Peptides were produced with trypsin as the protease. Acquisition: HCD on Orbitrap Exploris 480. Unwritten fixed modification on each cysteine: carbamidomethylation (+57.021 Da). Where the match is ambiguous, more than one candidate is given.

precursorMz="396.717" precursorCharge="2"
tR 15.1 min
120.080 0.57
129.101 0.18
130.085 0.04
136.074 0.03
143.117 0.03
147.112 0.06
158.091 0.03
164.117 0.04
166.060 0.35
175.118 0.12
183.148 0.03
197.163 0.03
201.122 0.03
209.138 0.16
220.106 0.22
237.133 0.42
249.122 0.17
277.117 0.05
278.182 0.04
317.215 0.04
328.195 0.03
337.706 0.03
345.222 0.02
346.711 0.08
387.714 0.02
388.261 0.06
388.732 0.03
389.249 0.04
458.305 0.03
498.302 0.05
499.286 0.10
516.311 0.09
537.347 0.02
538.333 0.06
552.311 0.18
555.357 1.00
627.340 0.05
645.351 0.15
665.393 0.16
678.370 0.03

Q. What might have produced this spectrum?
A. FEQAGLK (prob. 0.98)

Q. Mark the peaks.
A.
120.080 → Imm-F
129.101 → y(1)-18
130.085 → y(1)-17
147.112 → y(1)
249.122 → a(2)
277.117 → b(2)
317.215 → y(3)
499.286 → y(5)-17
516.311 → y(5)
627.340 → y(6)-18
645.351 → y(6)

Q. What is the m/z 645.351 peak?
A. It is y(6) at m/z 645.351: the last 6 residues (EQAGLK), charge 1+.

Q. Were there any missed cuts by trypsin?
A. There are none.

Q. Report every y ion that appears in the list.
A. y1, y3, y5 and y6.